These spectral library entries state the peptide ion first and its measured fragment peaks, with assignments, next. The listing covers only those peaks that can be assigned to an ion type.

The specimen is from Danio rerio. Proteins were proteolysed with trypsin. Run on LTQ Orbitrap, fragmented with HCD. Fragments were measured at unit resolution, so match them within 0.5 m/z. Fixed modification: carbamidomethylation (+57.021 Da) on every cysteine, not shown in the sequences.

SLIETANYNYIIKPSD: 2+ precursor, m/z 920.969
136.19 158 imm Y
173.20 315 a2
183.13 96 b2-H2O
201.18 769 b2
286.10 127 a3
314.21 154 b3
318.10 536 y3
443.13 155 b4
446.21 999 y4
447.24 400 y4 M+1
526.16 194 b5-H2O
559.38 171 y5
672.51 176 y6
875.29 228 b8-NH3
912.01 171 p-H2O++
949.42 197 y8
1006.39 77 b9
1112.49 195 y9
1226.56 121 y10
1297.53 123 y11
1398.74 150 y12
1505.82 48 b13-H2O
1510.84 43 y13-NH3
1527.69 79 y13
1623.78 91 y14-NH3
Match confidence: 0.99